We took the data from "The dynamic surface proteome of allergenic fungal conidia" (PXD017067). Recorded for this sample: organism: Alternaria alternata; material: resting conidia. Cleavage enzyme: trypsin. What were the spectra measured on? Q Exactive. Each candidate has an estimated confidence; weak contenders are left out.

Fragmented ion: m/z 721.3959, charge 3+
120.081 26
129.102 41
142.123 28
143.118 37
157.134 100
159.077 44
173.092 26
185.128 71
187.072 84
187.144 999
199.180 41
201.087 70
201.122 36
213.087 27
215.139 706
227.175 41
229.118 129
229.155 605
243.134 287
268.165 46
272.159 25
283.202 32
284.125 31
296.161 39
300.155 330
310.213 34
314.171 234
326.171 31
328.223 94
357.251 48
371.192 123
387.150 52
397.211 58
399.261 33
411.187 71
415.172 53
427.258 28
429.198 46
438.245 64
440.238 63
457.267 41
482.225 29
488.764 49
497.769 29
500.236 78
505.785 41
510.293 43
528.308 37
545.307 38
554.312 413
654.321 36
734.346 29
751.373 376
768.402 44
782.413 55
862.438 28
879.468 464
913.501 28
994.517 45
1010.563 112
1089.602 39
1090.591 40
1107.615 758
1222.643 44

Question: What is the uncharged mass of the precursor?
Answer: The m/z less the proton mass (1.00728), all multiplied by 3, is 2161.166 Da.

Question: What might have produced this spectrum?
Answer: TLLEAIDAIDPPSRPTDKPL (confidence 99%)

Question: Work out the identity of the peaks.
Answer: a2 (187.144), y10 (1107.615), b2 (215.139), y2 (229.155), y10^2+ (554.312), internal AID (300.155), internal LE (243.134), internal LEA (314.171), internal ID (229.118), internal AIDA (371.192), y9 (1010.563), internal AI-28 (157.134), b3 (328.223), internal DA (187.072), internal AI (185.128), internal EA (201.087), internal PPSR (438.245), internal AIDP (397.211), y3 (357.251), internal EAID (429.198), internal DA-28 (159.077), y11 (1222.643), b5-18 (510.293), internal LL-28 (199.180), b4 (457.267), y9^2+ (505.785), internal LL (227.175), y10-17 (1090.591), y10-18 (1089.602), internal LEA-18 (296.161), y10-18^2+ (545.307), b5 (528.308), internal PSRPTD (654.321), internal ID-28 (201.122), b3-18 (310.213), internal IDP (326.171), internal LLEA (427.258), internal DP (213.087), internal EA-28 (173.092)

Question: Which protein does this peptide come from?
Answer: Elongation factor 1-alpha (AA0117_g7114, A0A177DU31, Alternaria alternata), residues 224 to 243 (other genes whose proteins hold it: 12).

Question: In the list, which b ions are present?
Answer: b2, b3, b4 and b5.

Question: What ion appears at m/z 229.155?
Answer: Peak at m/z 229.155, assigned y2: the last 2 residues (PL), charge 1+.

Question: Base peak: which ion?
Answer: The ion observed at m/z 187.144 is a2. It represents the first 2 residues (TL), charge 1+, minus CO.